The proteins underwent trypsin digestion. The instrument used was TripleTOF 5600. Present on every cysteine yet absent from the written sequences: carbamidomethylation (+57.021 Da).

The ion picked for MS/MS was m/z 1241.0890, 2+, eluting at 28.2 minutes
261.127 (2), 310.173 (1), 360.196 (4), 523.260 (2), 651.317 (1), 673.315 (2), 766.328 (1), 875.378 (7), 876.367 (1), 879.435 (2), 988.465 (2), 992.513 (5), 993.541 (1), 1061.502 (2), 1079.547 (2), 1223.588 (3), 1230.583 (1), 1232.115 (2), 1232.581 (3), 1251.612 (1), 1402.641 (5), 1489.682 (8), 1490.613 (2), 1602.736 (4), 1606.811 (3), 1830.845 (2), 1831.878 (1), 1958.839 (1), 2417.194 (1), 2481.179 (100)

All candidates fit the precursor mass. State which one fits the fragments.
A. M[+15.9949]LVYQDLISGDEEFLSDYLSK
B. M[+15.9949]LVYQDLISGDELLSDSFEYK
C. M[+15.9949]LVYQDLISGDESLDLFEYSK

B
b and y ion matches: 15 for A, 19 for B and 15 for C.

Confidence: confident
Peak labels: 310.173 -> y2 +YK, 673.315 -> y5 +SFE, 875.378 -> y7 +SD, 988.465 -> y8 +L, 1230.583 -> y10 +EL, 1402.641 -> y12 +GD, 1489.682 -> y13 +S, 1602.736 -> y14 +I, 1830.845 -> y16 +DL, 1061.502 -> y18++ +YQ, 261.127 -> b2 +M[+15.9949]L, 360.196 -> b3 +V, 523.260 -> b4 +Y, 651.317 -> b5 +Q, 879.435 -> b7 +DL, 992.513 -> b8 +I, 1079.547 -> b9 +S, 1251.612 -> b11 +GD, 1606.811 -> b14 +ELL, 1232.581 -> p-NH3++, 2481.179 -> p